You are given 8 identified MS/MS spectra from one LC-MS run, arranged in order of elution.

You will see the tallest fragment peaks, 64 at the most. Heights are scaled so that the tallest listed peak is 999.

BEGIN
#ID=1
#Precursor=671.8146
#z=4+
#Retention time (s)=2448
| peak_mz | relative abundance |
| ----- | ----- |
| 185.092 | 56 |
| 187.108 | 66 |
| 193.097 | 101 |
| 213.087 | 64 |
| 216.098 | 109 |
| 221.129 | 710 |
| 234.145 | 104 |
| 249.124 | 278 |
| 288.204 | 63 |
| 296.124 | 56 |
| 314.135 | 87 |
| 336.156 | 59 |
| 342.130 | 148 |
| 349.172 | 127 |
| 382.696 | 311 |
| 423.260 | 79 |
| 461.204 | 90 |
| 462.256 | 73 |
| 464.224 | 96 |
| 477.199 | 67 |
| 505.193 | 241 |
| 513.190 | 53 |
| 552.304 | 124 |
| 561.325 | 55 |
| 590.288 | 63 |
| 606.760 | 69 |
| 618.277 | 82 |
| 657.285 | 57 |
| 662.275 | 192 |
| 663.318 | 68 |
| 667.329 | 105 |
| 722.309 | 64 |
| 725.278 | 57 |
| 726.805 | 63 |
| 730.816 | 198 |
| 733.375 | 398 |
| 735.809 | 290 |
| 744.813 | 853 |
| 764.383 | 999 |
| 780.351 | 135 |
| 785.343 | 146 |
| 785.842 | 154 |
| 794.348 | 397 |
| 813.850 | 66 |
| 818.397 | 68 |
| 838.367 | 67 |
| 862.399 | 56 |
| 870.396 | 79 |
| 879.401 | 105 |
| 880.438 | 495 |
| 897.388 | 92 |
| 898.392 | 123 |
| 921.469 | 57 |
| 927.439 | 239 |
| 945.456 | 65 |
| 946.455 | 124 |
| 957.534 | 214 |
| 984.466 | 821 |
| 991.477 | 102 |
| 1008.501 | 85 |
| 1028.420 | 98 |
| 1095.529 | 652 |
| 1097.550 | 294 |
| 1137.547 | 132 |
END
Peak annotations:
| m/z | ion |
|---|---|
| 423.260 | y3 +YIK |
| 552.304 | y4 +E |
| 667.329 | y5 +D |
| 764.383 | y6 +P |
| 382.696 | y6(2+) |
| 927.439 | y7 +Y |
| 464.224 | y7(2+) |
| 984.466 | y8 +G |
| 1097.550 | y9 +L |
| 513.190 | b4 |
| 1028.420 | b10 |
| 606.760 | b12(2+) +PS |
| 744.813 | b14(2+) +EF |
| 794.348 | b15(2+) +V |
| 879.401 | b17(2+) +LG |
| 662.275 | b13-18(2+) |
| 735.809 | b14-18(2+) |
| 785.343 | b15-18(2+) |
| 785.842 | b15-17(2+) |
| 870.396 | b17-18(2+) |
| 185.092 | internal PS |
| 213.087 | internal PD |
| 296.124 | internal DTP-18 |
| 314.135 | internal DTP |
| 342.130 | internal PDE |
| 461.204 | internal PSEF |
| 505.193 | internal YPDE |
| 618.277 | internal PDEYI |
Plausible peptides:
  TC[Carbamidomethyl]NHGGKGDTPSEFVLGYPDEYIK, 90%

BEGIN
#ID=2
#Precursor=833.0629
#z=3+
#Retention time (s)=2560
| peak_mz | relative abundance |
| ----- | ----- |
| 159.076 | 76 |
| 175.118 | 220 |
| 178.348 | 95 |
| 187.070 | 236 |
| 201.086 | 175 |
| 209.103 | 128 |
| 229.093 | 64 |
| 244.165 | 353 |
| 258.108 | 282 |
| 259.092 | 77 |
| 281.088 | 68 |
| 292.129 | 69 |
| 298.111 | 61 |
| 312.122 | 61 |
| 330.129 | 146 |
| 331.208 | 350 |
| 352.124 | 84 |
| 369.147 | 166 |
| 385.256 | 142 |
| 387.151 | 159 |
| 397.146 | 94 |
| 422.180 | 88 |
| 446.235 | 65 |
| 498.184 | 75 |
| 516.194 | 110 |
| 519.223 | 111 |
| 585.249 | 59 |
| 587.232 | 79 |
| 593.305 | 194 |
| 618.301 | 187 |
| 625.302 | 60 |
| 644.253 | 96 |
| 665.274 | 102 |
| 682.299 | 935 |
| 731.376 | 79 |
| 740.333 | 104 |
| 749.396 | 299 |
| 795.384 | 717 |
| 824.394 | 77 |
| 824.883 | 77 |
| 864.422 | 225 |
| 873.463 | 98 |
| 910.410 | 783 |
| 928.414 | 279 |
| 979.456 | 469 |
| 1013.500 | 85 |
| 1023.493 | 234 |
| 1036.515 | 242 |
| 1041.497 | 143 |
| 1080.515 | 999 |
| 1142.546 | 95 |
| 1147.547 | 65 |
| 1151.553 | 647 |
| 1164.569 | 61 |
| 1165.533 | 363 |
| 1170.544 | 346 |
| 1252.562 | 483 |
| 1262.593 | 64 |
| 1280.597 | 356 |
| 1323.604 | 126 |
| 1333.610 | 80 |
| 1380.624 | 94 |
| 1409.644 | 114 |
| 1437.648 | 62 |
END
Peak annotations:
| m/z | ion |
|---|---|
| 244.165 | y2 +PK |
| 519.223 | y4 +C[Carbamidomethyl]D |
| 618.301 | y5 +V |
| 731.376 | y6 +I |
| 1036.515 | y9 +GFT |
| 1164.569 | y10 +Q |
| 625.302 | b6 |
| 740.333 | b7 +D |
| 928.414 | b9 +ST |
| 1041.497 | b10 +I |
| 1170.544 | b11 +E |
| 1333.610 | b12 +Y |
| 1147.547 | y10-17 |
| 910.410 | b9-18 |
| 1023.493 | b10-18 |
| 1013.500 | a10 |
| 1142.546 | a11 |
| 516.194 | internal PDDST |
Plausible peptides:
  ANARPDDSTIEYQGFTIVC[Carbamidomethyl]DPK, 99%

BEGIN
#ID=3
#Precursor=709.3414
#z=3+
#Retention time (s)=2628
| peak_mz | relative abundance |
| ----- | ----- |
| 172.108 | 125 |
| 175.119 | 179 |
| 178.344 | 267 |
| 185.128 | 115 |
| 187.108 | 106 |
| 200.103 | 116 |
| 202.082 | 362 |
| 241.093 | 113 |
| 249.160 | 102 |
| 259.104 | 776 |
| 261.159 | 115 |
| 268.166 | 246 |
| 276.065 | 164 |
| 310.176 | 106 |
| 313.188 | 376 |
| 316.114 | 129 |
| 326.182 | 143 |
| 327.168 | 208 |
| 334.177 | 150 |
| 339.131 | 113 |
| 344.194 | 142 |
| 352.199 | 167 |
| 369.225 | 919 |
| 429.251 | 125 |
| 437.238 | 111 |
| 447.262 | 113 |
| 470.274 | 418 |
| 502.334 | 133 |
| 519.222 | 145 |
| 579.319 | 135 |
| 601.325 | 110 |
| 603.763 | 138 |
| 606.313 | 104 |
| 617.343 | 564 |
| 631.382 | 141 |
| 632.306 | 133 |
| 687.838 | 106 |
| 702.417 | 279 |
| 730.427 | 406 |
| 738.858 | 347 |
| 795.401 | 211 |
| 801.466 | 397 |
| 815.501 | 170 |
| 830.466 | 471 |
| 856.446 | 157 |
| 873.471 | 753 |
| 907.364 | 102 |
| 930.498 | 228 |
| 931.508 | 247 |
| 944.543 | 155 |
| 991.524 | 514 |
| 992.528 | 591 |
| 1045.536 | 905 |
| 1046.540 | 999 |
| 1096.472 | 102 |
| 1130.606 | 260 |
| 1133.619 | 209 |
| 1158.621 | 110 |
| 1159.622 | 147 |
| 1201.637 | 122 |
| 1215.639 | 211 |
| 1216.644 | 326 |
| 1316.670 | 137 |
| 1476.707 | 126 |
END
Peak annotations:
| m/z | ion |
|---|---|
| 502.334 | y4 |
| 631.382 | y5 +E |
| 702.417 | y6 +A |
| 815.501 | y7 +L |
| 944.543 | y8 +E |
| 1130.606 | y10 +GE |
| 1201.637 | y11 +A |
| 601.325 | y11(2+) |
| 1316.670 | y12 +D |
| 1476.707 | y13 +C[Carbamidomethyl] |
| 738.858 | y13(2+) |
| 795.401 | y14(2+) +I |
| 200.103 | b2 +QA |
| 519.222 | b5-18 |
| 632.306 | b6-18 |
| 907.364 | b8-18 |
| 172.108 | a2 |
Plausible peptides:
  QASSYIC[Carbamidomethyl]DAGEELAELNKK, 99%
Probably co-isolated: SNGIDEALFTPPR, charge 2, m/z 708.86; its peaks: y1 175.119, b2 202.082, b3 259.104, y3 369.225, y4 470.274, y5 617.343, y6 730.427, y7 801.466, y9 1045.536, y10 1158.621, y11 1215.639

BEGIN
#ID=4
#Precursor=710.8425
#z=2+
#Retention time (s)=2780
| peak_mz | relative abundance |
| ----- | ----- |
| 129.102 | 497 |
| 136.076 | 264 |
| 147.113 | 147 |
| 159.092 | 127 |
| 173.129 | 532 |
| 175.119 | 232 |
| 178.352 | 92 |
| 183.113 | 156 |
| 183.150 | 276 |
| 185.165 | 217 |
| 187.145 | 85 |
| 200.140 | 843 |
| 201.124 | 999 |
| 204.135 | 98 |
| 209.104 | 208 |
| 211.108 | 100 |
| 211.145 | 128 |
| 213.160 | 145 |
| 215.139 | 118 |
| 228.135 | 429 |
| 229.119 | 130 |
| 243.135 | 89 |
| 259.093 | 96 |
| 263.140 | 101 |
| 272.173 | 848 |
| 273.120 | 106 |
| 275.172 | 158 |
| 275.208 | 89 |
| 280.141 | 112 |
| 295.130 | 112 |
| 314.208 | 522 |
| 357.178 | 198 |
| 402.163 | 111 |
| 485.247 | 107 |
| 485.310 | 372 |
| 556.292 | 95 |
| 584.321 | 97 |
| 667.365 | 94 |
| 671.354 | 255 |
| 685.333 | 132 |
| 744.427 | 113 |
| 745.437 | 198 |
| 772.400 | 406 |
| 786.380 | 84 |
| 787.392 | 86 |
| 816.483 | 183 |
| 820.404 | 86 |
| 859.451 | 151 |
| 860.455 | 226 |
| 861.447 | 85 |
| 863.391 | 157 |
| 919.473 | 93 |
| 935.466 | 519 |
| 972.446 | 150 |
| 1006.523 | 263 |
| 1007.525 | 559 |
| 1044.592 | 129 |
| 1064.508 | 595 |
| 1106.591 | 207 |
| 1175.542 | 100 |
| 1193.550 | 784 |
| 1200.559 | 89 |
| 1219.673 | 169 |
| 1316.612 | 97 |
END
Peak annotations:
| m/z | ion |
|---|---|
| 175.119 | y1 +R |
| 485.247 | y3 +YF |
| 584.321 | y4 +V |
| 671.354 | y5 +S |
| 772.400 | y6 +T |
| 935.466 | y7 +Y |
| 1064.508 | y8 +E |
| 1193.550 | y9 +E |
| 228.135 | b2 +NL |
| 357.178 | b3 +E |
| 1175.542 | y9-18 |
| 211.108 | b2-17 |
| 200.140 | a2 |
| 136.076 | imm(Y) |
Plausible peptides:
  NLEEYTSVYFR, 99%
Probably co-isolated: TVLVFDSATPIAGK, charge 2, m/z 709.90; its peaks: y1 147.113, b2 201.124, y2 204.135, y3 275.172, b3 314.208, y5 485.310, y8 744.427, y9 859.451, y10 1006.523

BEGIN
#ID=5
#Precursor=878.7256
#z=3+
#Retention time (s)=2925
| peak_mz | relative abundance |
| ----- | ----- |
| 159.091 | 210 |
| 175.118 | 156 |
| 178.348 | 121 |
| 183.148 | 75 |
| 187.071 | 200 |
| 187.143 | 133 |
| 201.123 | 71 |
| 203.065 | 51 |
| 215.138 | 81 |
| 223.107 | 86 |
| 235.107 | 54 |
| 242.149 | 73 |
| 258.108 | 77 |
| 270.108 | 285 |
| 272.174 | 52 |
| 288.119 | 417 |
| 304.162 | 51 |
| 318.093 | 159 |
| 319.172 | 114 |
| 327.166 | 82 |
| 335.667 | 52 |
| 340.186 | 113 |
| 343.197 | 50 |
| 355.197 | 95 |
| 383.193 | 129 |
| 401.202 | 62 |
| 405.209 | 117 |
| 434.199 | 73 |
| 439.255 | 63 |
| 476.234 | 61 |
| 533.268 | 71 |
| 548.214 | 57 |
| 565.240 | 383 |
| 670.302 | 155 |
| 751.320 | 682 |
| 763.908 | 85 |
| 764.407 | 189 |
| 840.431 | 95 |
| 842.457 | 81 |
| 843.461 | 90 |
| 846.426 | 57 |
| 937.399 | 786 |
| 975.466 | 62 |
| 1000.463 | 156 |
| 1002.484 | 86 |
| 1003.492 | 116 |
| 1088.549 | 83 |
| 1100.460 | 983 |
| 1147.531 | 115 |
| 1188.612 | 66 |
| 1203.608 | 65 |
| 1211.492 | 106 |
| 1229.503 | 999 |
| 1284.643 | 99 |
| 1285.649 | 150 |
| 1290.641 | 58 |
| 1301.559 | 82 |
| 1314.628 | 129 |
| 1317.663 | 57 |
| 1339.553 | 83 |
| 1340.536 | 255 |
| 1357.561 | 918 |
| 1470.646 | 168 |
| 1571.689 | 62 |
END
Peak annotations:
| m/z | ion |
|---|---|
| 175.118 | y1 +R |
| 319.172 | y3 +SG |
| 434.199 | y4 +D |
| 533.268 | y5 +V |
| 335.667 | y6(2+) +H |
| 840.431 | y8 +GL |
| 1000.463 | y9 +C[Carbamidomethyl] |
| 1147.531 | y10 +F |
| 1301.559 | b12 |
| 937.399 | y17-17(2+) |
| 223.107 | a2 |
| 159.091 | imm(W) |
Plausible peptides:
  SYLGWHEQGDGAWFC[Carbamidomethyl]GLHVDSGR, 90%
Probably co-isolated: GETLQEYWWC[Carbamidomethyl]TER, charge 2, m/z 879.39; its peaks: b2 187.071, b3 288.119, y2 304.162, b4 401.202, y3 405.209, y4 565.240, y5 751.320, y7 1100.460, y8 1229.503, y9 1357.561, y10 1470.646, y11 1571.689

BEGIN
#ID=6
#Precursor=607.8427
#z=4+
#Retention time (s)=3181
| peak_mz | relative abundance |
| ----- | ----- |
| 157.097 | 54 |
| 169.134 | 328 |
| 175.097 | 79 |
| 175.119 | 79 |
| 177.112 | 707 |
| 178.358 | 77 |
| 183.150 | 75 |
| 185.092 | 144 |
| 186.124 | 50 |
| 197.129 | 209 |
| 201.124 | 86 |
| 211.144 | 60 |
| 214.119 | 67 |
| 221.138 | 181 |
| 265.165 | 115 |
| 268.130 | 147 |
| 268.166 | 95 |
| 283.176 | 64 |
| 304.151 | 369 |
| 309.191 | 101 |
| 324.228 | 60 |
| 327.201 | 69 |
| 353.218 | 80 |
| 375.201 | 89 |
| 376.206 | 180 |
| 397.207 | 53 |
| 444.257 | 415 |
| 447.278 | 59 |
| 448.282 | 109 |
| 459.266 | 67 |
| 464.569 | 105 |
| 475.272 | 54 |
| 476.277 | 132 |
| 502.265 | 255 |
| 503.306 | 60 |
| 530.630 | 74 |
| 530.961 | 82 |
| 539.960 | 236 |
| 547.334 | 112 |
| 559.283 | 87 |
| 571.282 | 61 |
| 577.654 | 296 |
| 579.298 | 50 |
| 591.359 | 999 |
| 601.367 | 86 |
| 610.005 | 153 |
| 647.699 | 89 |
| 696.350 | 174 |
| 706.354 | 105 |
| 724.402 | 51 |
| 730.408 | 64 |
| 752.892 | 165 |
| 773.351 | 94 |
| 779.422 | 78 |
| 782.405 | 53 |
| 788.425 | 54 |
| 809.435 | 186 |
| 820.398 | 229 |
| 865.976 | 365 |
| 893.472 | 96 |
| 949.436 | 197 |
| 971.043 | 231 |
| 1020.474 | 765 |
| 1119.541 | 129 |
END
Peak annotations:
| m/z | ion |
|---|---|
| 304.151 | y3 +PST |
| 571.282 | b5 |
| 579.298 | b10(2+) |
| 696.350 | b12(2+) +PH |
| 464.569 | b12(3+) |
| 752.892 | b13(2+) +L |
| 502.265 | b13(3+) |
| 809.435 | b14(2+) +I |
| 539.960 | b14(3+) |
| 865.976 | b15(2+) +L |
| 577.654 | b15(3+) |
| 610.005 | b16(3+) +P |
| 971.043 | b17(2+) +L |
| 647.699 | b17(3+) |
| 324.228 | internal ILP |
Plausible peptides:
  GRLEDHQAHLPHLILPLLAPST, 90%

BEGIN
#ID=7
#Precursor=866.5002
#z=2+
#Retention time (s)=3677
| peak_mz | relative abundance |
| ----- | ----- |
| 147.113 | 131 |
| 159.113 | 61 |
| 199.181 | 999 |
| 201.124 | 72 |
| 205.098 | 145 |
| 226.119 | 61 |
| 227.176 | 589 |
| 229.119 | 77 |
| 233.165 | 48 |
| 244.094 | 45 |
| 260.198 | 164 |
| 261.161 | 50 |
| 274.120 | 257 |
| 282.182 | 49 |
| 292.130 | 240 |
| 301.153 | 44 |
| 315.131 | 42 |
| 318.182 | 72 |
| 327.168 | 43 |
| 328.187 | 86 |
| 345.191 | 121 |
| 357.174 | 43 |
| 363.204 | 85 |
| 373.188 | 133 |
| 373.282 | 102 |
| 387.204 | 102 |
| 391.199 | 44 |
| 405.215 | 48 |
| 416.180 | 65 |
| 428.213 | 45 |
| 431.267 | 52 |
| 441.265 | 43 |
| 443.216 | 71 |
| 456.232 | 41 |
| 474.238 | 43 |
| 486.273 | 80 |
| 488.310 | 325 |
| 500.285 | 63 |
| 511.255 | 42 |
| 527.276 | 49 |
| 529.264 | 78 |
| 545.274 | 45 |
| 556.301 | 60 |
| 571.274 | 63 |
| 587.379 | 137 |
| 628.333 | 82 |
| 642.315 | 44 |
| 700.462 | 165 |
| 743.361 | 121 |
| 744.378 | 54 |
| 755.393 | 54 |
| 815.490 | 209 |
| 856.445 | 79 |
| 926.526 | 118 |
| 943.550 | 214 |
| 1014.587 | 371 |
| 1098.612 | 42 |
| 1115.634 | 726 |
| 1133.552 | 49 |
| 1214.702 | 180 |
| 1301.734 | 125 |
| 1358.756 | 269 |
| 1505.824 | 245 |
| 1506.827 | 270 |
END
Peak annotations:
| m/z | ion |
|---|---|
| 147.113 | y1 +K |
| 260.198 | y2 +I |
| 373.282 | y3 +I |
| 488.310 | y4 +D |
| 587.379 | y5 +V |
| 700.462 | y6 +L |
| 815.490 | y7 +D |
| 943.550 | y8 +Q |
| 1014.587 | y9 +A |
| 1115.634 | y10 +T |
| 1214.702 | y11 +V |
| 1301.734 | y12 +S |
| 1358.756 | y13 +G |
| 1505.824 | y14 +F |
| 227.176 | b2 +LI |
| 431.267 | b4 +FG |
| 926.526 | y8-17 |
| 1098.612 | y10-17 |
| 500.285 | b5-18 |
| 199.181 | a2 |
| 201.124 | internal VT |
| 205.098 | internal FG |
| 229.119 | internal DL |
| 233.165 | internal IF-28 |
| 244.094 | internal QD |
| 261.161 | internal IF |
| 274.120 | internal FGS-18 |
| 292.130 | internal FGS |
| 301.153 | internal TAQ |
| 315.131 | internal AQD |
| 318.182 | internal IFG |
| 328.187 | internal DLV |
| 391.199 | internal FGSV |
| 405.215 | internal IFGS |
| 416.180 | internal TAQD |
| 428.213 | internal AQDL |
| 443.216 | internal DLVD |
| 1506.827 | y14 iso1 |
Plausible peptides:
  LIFGSVTAQDLVDIIK, 99%

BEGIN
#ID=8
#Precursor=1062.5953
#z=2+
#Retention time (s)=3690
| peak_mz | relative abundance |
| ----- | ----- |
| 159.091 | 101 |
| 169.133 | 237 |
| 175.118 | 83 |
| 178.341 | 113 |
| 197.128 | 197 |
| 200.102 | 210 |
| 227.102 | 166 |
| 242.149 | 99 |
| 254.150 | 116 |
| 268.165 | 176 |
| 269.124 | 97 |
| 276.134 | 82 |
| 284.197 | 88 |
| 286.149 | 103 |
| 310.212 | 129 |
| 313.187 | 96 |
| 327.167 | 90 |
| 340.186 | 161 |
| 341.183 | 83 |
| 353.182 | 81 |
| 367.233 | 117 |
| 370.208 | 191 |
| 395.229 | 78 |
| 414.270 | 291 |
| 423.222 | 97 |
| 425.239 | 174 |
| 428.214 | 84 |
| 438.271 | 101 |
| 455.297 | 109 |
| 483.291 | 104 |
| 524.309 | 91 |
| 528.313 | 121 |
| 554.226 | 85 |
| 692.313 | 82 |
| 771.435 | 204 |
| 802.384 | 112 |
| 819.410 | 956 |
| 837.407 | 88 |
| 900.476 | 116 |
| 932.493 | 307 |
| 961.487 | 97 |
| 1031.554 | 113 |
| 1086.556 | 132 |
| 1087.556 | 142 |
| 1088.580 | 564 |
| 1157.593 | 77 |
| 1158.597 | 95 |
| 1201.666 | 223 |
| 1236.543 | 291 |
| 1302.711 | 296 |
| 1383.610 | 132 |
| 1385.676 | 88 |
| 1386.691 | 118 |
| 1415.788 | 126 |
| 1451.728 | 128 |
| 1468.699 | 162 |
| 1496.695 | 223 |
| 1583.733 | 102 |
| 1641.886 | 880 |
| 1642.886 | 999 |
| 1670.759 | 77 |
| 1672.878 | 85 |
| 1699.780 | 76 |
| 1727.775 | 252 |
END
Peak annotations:
| m/z | ion |
|---|---|
| 175.118 | y1 +R |
| 819.410 | y8 |
| 932.493 | y9 +I |
| 1031.554 | y10 +V |
| 1088.580 | y11 +G |
| 1201.666 | y12 +L |
| 1302.711 | y13 +T |
| 1415.788 | y14 +L |
| 1641.886 | y16 +PE |
| 200.102 | b2 +AQ |
| 313.187 | b3 +L |
| 370.208 | b4 +G |
| 483.291 | b5 +L |
| 286.149 | y2-17 |
| 802.384 | y8-17 |
| 353.182 | b4-17 |
| 455.297 | a5 |
| 268.165 | internal GLP |
| 284.197 | internal LGL |
| 310.212 | internal VIP |
| 340.186 | internal LPE |
| 367.233 | internal GVIP |
| 1642.886 | y16 iso1 |
Plausible peptides:
  AQLGLPELTLGVIPGFGGTQR, 99%

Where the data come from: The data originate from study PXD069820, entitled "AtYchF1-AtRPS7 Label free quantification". Biological source: Arabidopsis thaliana. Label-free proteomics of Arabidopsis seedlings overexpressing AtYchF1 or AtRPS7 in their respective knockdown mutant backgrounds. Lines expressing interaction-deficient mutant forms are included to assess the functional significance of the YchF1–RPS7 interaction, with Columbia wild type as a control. Sample details: material: whole seedlings; time: 11 days old. The digesting enzyme was trypsin. Mass spectrometer: Orbitrap Fusion Lumos. Fragmentation method: HCD.